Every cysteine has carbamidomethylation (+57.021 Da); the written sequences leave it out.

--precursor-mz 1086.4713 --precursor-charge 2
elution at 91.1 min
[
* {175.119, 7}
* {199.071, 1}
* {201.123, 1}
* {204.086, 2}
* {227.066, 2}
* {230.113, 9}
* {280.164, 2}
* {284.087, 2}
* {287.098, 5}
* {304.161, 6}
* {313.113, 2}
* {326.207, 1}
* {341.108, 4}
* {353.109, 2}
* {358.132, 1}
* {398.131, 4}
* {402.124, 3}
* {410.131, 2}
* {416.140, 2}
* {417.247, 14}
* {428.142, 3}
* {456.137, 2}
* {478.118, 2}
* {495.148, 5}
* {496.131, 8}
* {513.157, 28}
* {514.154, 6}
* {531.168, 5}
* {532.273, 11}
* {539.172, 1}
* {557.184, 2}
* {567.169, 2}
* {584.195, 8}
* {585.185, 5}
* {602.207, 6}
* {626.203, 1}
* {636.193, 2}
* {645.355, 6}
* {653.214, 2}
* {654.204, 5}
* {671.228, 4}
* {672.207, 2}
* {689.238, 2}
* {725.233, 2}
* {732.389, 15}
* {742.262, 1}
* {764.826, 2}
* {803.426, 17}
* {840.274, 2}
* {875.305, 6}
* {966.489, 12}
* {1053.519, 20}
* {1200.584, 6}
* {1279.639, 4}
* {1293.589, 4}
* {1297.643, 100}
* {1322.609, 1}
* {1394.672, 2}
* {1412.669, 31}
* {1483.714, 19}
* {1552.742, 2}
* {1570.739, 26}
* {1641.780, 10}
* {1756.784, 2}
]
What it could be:
1. EDGNDASADPFSYASLDIER 99%
Calculated mass: 2170.9291 Da; Mass error: -0.5 ppm; Intensity explained: 86%; Backbone bonds with an ion: 16 of 19; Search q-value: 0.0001; Source protein: PX domain-containing protein (GL50803_0016595, A8B344); Position in protein: 1199-1218; Taxon: Giardia intestinalis; Neutral mass: 2170.928 Da; Stretches of unproven order: E1-N4
Marked peaks:
  175.12 y1
  304.16 y2
  417.25 y3
  532.27 y4
  645.36 y5
  732.39 y6
  803.43 y7
  966.49 y8
  1053.52 y9
  1200.58 y10
  1297.64 y11
  1412.67 y12
  1483.71 y13
  1570.74 y14
  1641.78 y15
  1756.78 y16
  416.14 b4
  531.17 b5
  602.21 b6
  689.24 b7
  875.31 b9
  1279.64 y11-H2O
  1394.67 y12-H2O
  1552.74 y14-H2O
  227.07 b2-H2O
  284.09 b3-H2O
  398.13 b4-H2O
  513.16 b5-H2O
  584.20 b6-H2O
  585.19 b6-NH3
  671.23 b7-H2O
  672.21 b7-NH3
  742.26 b8-H2O
  201.12 int. SL
  230.11 int. ASA
  287.10 int. DGN
  402.12 int. DGND

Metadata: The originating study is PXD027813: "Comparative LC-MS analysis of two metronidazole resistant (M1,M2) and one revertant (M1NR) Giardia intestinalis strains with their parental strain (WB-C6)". The sample analysed here came from Giardia lamblia ATCC 50803. The sample: material: trophozoite cells; medium: TYI-S-33; strain: WB-C6; genotype: parental, metronidazole sensitive. Peptides were produced with trypsin as the protease. Mass spectrometer Q Exactive Plus, fragmentation HCD.